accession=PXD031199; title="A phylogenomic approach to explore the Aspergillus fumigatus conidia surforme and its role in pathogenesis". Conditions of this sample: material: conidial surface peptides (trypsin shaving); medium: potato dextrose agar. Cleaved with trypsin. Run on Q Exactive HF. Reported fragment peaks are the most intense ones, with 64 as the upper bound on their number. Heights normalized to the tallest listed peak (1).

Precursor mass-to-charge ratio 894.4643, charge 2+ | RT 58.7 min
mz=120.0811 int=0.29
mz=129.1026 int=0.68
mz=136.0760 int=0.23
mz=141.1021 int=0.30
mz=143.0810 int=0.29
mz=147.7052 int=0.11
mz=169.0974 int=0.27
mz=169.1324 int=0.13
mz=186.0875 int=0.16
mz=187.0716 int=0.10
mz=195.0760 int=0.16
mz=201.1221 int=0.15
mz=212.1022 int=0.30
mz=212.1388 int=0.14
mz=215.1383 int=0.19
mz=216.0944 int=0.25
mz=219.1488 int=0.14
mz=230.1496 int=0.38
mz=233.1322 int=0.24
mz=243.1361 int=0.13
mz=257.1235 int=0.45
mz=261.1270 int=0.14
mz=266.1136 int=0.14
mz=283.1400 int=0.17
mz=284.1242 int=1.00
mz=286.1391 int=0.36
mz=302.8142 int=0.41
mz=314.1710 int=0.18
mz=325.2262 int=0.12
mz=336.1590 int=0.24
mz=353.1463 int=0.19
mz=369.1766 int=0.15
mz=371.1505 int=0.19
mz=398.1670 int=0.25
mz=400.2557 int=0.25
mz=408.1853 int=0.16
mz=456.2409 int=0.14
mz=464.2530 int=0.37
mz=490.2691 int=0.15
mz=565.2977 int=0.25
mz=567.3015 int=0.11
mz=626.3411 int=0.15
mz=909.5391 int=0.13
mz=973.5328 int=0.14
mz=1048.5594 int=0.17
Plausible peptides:
  AANPADSLGLAELTKM[Oxidation]LG (leaning)
Peak identities:
143.0810 → b(2)
257.1235 → b(3)
336.1590 → y(3)
400.2557 → y(4)-CH4SO
408.1853 → b(5)-NH3
464.2530 → y(4)
565.2977 → y(5)
973.5328 → y(9)-H2O
1048.5594 → y(10)